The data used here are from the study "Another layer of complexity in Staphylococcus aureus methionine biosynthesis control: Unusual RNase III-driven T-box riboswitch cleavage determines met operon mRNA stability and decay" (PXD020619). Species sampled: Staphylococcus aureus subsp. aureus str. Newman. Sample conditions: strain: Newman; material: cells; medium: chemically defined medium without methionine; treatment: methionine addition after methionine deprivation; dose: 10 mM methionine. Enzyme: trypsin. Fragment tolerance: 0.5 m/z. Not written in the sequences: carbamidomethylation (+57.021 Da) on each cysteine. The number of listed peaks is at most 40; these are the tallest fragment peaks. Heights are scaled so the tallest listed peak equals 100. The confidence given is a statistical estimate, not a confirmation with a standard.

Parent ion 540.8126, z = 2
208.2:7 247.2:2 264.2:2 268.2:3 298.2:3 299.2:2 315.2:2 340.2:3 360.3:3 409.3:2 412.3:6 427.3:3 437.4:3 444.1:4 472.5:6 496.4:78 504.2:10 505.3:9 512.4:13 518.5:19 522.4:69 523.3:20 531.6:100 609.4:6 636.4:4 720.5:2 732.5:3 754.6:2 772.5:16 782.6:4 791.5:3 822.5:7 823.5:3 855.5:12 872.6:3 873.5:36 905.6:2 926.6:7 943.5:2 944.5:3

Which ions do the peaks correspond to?
208.2 is b2, 437.4 is y7++, 496.4 is y4, 531.6 is p-H2O++, 609.4 is y5, 732.5 is b6, 772.5 is y6, 855.5 is y7-H2O, 873.5 is y7, 926.6 is b8

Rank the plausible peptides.
AK[Label:13C(6)15N(2)]TYIFGHK[Label:13C(6)15N(2)], 99%

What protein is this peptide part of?
Probable manganese-dependent inorganic pyrophosphatase (ppaC, P65752), residues 2 to 10.

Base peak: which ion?
m/z 531.6 is p-H2O++: the whole peptide after loss of water.

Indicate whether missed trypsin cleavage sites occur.
No, none.